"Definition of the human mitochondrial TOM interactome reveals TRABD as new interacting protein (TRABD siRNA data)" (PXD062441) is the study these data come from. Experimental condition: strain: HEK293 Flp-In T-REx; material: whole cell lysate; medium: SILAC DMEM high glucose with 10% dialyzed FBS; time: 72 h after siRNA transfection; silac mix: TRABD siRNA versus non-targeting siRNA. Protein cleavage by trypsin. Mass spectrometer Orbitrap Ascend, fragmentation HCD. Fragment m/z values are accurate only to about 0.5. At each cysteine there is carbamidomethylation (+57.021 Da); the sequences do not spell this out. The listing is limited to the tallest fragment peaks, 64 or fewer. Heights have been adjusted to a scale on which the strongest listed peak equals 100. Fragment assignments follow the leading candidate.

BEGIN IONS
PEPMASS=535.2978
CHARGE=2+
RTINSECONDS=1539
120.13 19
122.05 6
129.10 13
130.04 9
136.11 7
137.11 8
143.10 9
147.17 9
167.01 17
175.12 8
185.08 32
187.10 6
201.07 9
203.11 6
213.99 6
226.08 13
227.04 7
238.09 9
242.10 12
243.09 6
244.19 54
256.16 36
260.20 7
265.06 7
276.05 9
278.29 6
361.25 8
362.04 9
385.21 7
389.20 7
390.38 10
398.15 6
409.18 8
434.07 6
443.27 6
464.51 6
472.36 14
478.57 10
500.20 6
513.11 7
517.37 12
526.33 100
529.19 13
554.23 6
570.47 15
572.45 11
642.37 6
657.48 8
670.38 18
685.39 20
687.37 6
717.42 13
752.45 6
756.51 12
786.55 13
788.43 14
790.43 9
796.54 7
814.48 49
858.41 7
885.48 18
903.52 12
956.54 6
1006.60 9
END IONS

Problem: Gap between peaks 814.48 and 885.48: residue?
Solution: For a gap of 71.00, the match is alanine (A), with residue mass 71.04.

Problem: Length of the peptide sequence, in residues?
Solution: Residue count: 8.

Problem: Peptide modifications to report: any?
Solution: Yes, it carries a heavy SILAC label on R1 and a heavy SILAC label on R8.

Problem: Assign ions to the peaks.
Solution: prec-H2O++ at 526.33, b6 at 814.48, y2 at 256.16, y1 at 185.08, b5 at 685.39, b7 at 885.48, y7 at 903.52, b4 at 572.45, y6 at 790.43, y2-H2O at 238.09, b3 at 409.18, a5 at 657.48, b6-H2O at 796.54, imm(Y) at 136.11, y3 at 385.21, b4-H2O at 554.23

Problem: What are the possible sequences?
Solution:
- R(+10)IEYIEAR(+10) [99%]

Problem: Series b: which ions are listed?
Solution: b3, b4, b5, b6 and b7.

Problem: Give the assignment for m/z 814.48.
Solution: It is b6 at m/z 814.48: the first 6 residues (RIEYIE), charge 1+.

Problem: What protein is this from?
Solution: Protein BRICK1 (BRK1, Q8WUW1), residues 60 to 67.

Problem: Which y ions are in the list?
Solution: y1, y2, y3, y6 and y7.